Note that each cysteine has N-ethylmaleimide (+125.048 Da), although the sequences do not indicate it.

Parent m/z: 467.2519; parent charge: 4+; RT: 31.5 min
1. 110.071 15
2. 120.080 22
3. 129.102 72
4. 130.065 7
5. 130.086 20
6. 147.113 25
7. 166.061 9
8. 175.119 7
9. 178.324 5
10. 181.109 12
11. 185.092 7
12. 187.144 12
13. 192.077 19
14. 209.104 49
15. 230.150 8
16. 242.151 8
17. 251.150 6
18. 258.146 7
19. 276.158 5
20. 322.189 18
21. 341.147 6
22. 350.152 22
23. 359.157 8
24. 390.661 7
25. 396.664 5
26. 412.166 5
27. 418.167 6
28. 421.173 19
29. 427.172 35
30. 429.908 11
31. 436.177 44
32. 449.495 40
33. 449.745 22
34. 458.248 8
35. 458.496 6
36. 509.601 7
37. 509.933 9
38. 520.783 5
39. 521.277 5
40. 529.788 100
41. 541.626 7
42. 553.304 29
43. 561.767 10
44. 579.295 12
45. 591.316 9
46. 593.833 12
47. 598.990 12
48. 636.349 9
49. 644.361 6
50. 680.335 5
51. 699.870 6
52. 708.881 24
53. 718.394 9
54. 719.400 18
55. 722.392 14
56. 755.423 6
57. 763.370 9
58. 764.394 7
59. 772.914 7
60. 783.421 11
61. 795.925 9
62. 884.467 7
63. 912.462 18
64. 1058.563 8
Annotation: {"y1 +K": 147.11, "y2 +E": 276.16, "y5 +PAF": 591.32, "y9": 1058.56, "y9²⁺": 529.79, "y10²⁺ +K": 593.83, "y11²⁺ +T": 644.36, "y11³⁺": 429.91, "y12²⁺ +E": 708.88, "y13²⁺ +Q": 772.91, "y14³⁺ +L": 553.30, "y15³⁺ +H": 598.99, "y15⁴⁺": 449.50, "b2 +AH": 209.10, "b3 +L": 322.19, "b5 +QE": 579.30, "b6 +T": 680.34, "b12³⁺": 458.25, "b13²⁺ +A": 722.39, "b14²⁺ +F": 795.93, "y1-H2O": 129.10, "y1-NH3": 130.09, "y2-H2O": 258.15, "y9-H2O²⁺": 520.78, "y9-NH3²⁺": 521.28, "y12-H2O²⁺": 699.87, "y13-NH3²⁺": 764.39, "a2": 181.11, "TK internal": 230.15, "LQ internal": 242.15, "HL internal": 251.15, "QET-H2O internal": 341.15, "QET internal": 359.16, "PDRVPA internal": 636.35, "imm H": 110.07, "imm F": 120.08, "y15⁴⁺ iso1": 449.75}
Call: AHLQETKPDRVPAFEK (prob. 0.99)
Modifications: none; Precursor mass error: -0.6 ppm; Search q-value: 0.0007

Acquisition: The study's record names Yarrowia lipolytica and Rhodotorula toruloides. The sample: strain: IFO0880; material: cells; method: label-free data-dependent acquisition, Orbitrap Fusion Lumos. Cleaved with trypsin. The fragmentation method was HCD.